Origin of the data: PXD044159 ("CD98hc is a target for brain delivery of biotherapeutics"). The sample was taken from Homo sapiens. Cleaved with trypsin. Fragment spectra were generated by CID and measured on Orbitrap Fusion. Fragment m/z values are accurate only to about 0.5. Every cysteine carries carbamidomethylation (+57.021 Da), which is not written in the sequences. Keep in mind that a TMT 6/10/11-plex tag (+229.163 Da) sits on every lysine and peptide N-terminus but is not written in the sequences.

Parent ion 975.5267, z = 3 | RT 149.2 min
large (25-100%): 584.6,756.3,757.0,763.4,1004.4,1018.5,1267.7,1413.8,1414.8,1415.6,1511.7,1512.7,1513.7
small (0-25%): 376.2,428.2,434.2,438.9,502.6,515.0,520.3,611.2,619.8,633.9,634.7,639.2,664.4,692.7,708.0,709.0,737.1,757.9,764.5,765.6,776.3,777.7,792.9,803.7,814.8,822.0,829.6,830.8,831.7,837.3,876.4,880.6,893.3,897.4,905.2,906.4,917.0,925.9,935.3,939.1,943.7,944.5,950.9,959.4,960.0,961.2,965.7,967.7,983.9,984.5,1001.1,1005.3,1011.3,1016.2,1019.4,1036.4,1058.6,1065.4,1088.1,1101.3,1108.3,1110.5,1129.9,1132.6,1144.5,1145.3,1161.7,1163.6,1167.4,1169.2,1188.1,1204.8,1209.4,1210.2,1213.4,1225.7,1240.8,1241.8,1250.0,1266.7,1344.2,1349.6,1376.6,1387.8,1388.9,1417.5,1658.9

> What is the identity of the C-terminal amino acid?
The residue is arginine (R).

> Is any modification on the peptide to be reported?
Nope.

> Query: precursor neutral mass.
That works out to 2923.558 Da: (m/z − 1.00728) × 3.

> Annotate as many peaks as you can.
428.2 [y4] | 639.2 [y6 +PN] | 776.3 [y7 +H] | 905.2 [y8 +E] | 1161.7 [y11 +QGA] | 1414.8 [y14 +PGV] | 708.0 [y14(2+)] | 1511.7 [y15 +P] | 756.3 [y15(2+)] | 1658.9 [y16 +F] | 829.6 [y16(2+)] | 961.2 [y18(2+) +YV] | 664.4 [b4] | 763.4 [b5 +V] | 876.4 [b6 +I] | 438.9 [b6(2+)] | 1004.4 [b7 +Q] | 1167.4 [b8 +Y] | 633.9 [b9(2+) +V] | 1413.8 [b10 +F] | 959.4 [y9-NH3] | 1144.5 [y11-NH3] | 1266.7 [b9 or y24(2+)] | 764.5 [b5 M+1] | 1005.3 [b7 M+1] | 1415.6 [y14 M+1]

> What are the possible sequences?
YGTIVIQYVFPPGVQGAEHPNPGVR [99%]

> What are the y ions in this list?
y4, y6, y7, y8, y11, y14, y15, y16 and y18.

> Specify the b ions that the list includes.
b4, b5, b6, b7, b8, b9 and b10.